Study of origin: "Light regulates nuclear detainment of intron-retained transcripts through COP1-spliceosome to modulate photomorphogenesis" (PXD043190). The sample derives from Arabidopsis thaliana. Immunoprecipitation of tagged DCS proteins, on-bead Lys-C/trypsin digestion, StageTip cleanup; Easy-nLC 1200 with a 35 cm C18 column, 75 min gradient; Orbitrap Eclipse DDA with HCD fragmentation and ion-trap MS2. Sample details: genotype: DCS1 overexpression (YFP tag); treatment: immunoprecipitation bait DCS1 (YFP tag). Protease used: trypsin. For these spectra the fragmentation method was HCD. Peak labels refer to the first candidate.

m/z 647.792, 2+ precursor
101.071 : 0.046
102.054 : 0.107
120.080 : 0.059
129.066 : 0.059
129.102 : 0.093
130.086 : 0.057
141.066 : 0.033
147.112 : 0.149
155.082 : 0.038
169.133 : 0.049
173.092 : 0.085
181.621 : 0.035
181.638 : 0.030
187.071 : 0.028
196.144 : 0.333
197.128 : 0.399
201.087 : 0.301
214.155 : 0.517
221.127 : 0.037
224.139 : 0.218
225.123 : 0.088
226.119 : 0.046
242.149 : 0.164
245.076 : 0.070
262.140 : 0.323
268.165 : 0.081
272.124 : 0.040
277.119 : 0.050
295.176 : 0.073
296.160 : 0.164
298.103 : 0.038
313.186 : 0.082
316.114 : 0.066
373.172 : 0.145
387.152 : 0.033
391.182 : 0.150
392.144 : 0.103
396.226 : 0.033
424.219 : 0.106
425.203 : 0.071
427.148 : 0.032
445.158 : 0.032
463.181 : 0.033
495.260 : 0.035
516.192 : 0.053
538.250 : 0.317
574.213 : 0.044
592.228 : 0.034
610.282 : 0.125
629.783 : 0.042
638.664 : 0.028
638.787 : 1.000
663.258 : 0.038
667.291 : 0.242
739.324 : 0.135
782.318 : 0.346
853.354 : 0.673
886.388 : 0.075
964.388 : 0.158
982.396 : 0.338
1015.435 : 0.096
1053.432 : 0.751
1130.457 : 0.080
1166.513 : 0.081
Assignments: {"a1": 101.071, "imm. E": 102.054, "imm. F": 120.080, "y1-18": 129.102, "y1-17": 130.086, "y1": 147.112, "int. AE-28": 173.092, "int. AD": 187.071, "int. AE": 201.087, "a2": 214.155, "b2-18": 224.139, "b2-17": 225.123, "b2": 242.149, "int. DE": 245.076, "y2": 262.140, "int. AEA": 272.124, "int. EF": 277.119, "b3-18": 295.176, "b3-17": 296.160, "int. EAD-18": 298.103, "b3": 313.186, "int. EAD": 316.114, "y3-18": 373.172, "int. AEAD": 387.152, "y3": 391.182, "int. DEF": 392.144, "b4-18": 424.219, "b4-17": 425.203, "int. EADE": 445.158, "int. ADEF": 463.181, "b5-18": 495.260, "y4": 538.250, "b6-18": 610.282, "precursor-18(2+)": 638.787, "y5": 667.291, "b7-18": 739.324, "y6": 782.318, "y7": 853.354, "b8-18": 886.388, "y8-18": 964.388, "y8": 982.396, "b9-18": 1015.435, "y9": 1053.432, "b10-18": 1130.457, "y10": 1166.513}
Match: QLAEADEFEDK
Estimated probability: 99%
Next best: n/a
Molecular formula: C55H83N13O23
Monoisotopic mass: 1293.5725 Da
Intensity explained: 85%
Cleavages seen: 10 of 10
Cleavage: one end was not made by the enzyme
Order not shown by the fragments: none